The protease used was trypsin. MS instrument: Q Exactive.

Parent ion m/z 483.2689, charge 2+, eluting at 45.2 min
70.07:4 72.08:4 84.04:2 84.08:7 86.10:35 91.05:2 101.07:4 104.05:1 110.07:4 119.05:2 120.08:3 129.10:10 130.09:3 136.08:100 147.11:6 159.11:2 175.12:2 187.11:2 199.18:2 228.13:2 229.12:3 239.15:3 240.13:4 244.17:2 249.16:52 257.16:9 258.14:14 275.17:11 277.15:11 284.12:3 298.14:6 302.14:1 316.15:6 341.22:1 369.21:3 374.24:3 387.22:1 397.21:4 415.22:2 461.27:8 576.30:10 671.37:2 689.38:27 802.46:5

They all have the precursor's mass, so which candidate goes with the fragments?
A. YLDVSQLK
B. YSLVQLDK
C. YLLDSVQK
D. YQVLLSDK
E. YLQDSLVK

Answer: C
Tally of matched b and y ions: 4 for A, 2 for B, 8 for C, 2 for D and 4 for E.

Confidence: 99%
Peaks accounted for:
72.08  Imm-V
84.04  Imm-Q-NH3
84.08  Imm-K-NH3
86.10  Imm-L/I
101.07  Imm-Q
129.10  y1-H2O
130.09  y1-NH3
136.08  Imm-Y
147.11  y1
159.11  SV-CO internal
187.11  SV internal
228.13  VQ internal
229.12  LD internal
249.16  a2
257.16  y2-H2O
258.14  y2-NH3
275.17  y2
277.15  b2
284.12  DSV-H2O internal
298.14  LDS-H2O internal
302.14  DSV internal
316.15  LDS internal
374.24  y3
415.22  LDSV internal
461.27  y4
576.30  y5
671.37  y6-H2O
689.38  y6
802.46  y7